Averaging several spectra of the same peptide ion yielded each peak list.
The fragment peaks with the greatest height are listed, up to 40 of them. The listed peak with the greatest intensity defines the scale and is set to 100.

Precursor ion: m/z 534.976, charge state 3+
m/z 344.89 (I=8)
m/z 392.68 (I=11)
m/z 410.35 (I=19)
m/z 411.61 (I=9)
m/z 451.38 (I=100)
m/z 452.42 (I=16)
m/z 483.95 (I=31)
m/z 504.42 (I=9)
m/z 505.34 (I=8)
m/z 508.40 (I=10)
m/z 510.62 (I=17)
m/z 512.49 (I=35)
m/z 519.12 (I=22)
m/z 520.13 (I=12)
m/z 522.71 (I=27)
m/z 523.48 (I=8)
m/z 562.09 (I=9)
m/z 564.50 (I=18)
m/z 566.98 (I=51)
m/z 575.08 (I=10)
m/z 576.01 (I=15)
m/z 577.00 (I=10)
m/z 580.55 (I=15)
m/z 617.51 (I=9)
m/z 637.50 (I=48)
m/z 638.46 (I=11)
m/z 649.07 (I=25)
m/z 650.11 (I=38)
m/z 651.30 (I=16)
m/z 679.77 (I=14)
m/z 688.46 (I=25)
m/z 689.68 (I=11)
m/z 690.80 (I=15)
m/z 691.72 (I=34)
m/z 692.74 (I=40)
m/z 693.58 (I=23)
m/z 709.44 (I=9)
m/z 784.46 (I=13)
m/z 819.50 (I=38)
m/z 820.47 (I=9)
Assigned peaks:
  451.38 y1
  580.55 y2
  637.50 y3
  784.46 y4
  504.42 b3
  617.51 b4
  688.46 b5
  344.89 b5^2
  819.50 b6
  410.35 b6^2
  483.95 b7^2
  512.49 b8^2
  452.42 y1 iso1
  638.46 y3 iso1
  820.47 b6 iso1
Possible peptides:
1) (itraq8)-AGAIAMFGEK(itraq8) (99%)
Elemental formula: C58[13C]14H119N17[15N]2O19S
Calculated mass: 1601.9061 Da
Backbone bonds with an ion: 7 of 9
Protein's organism: Arabidopsis thaliana
Order not shown by the fragments: A1-A3

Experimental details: Taxonomy: Arabidopsis thaliana. The method of fragmentation was CID. MS2 resolution: low (0.5 m/z tolerance).